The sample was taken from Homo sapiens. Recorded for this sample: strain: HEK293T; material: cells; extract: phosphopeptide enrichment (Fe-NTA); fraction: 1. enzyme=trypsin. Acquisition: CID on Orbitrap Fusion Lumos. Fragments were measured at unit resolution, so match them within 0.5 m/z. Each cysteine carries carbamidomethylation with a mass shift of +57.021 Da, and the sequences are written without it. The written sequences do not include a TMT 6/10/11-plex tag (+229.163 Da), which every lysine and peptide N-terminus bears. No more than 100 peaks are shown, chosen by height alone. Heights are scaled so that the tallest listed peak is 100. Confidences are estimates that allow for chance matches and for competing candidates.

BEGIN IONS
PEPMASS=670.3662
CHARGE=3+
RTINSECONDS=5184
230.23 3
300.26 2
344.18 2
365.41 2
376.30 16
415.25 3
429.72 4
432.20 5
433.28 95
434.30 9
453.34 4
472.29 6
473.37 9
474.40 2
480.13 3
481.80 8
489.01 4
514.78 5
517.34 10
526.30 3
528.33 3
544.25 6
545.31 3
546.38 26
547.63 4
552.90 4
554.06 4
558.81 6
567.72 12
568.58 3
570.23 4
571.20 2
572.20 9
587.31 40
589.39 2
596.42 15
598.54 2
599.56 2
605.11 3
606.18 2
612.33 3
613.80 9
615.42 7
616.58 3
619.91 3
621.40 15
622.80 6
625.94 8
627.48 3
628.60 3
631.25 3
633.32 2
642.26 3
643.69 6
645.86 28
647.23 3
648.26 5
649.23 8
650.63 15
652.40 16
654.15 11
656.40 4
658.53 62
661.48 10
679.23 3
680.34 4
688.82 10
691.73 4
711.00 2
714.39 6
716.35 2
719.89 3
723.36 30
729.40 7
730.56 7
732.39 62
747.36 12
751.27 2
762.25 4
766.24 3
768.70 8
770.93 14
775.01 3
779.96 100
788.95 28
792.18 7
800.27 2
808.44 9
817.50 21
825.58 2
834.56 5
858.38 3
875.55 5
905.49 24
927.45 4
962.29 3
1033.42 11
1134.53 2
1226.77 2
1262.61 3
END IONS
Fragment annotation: {"376.30": "y1", "433.28": "y2", "546.38": "y3", "633.32": "y4", "747.36": "y5", "875.55": "y7", "552.90": "y10++", "679.23": "b4", "905.49": "b6", "481.80": "b7++", "1033.42": "b8", "517.34": "b8++", "1134.53": "b9", "567.72": "b9++", "596.42": "b10++", "1262.61": "b11", "688.82": "b12++", "732.39": "b13++", "788.95": "b14++", "817.50": "b15++", "415.25": "y2-H2O", "528.33": "y3-H2O", "615.42": "y4-H2O", "729.40": "y5-H2O", "587.31": "b10-H2O++", "779.96": "b14-H2O++", "808.44": "b15-H2O++", "723.36": "b13-H2O++ or y13++", "434.30": "y2 isotope", "616.58": "y4-H2O isotope"}
Match: AS(ph)PNLIGATGANSLGK
ID confidence: 99%
Formula: C78[13C]8H148N21[15N]2O29P; Explained intensity: 58%; Protein: Myocyte-specific enhancer factor 2A (MEF2A, Q02078); Species: Homo sapiens; Neutral mass: 2008.077 Da